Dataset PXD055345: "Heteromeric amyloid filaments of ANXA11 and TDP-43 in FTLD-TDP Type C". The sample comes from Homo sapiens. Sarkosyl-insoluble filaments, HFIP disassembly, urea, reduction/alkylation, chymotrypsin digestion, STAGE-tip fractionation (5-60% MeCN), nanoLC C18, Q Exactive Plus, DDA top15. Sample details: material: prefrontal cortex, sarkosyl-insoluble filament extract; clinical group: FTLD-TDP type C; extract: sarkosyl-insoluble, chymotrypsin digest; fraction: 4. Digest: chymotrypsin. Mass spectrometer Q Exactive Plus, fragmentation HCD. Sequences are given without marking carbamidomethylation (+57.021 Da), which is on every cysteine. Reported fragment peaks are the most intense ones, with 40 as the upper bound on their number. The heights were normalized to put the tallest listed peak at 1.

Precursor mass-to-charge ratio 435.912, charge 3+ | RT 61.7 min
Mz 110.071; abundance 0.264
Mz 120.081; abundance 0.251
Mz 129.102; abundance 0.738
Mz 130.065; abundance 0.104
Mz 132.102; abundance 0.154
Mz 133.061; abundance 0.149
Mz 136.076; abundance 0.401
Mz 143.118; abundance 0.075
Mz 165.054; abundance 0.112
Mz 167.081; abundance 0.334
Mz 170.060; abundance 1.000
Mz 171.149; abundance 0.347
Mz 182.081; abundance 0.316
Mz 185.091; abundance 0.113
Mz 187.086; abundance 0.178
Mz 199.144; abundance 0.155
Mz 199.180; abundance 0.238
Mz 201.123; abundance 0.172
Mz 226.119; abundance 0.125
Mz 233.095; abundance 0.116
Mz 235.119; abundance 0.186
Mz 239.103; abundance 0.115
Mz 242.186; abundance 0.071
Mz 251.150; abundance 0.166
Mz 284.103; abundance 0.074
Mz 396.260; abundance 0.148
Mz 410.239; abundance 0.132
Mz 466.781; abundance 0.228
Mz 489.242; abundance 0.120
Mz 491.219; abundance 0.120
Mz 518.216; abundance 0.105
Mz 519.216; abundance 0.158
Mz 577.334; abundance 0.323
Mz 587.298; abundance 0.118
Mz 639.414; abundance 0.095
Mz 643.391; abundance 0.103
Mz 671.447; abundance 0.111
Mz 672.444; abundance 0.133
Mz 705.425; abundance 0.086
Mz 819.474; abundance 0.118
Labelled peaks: y1 182.08 | y5 577.33 | y6 705.43 | y7 819.47 | y7++ 410.24 | y8++ 466.78 | a2 233.10 | internal KPGL 396.26 | immonium Y 136.08
Candidate: EMILNKPGLKY - very high, 99%
Chemical formula: C60H100N14O16S | Theoretical neutral mass: 1304.7162 Da | Explained intensity: 23% | Cleavages seen: 5 of 10 | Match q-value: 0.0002 | Measured neutral mass: 1304.714 Da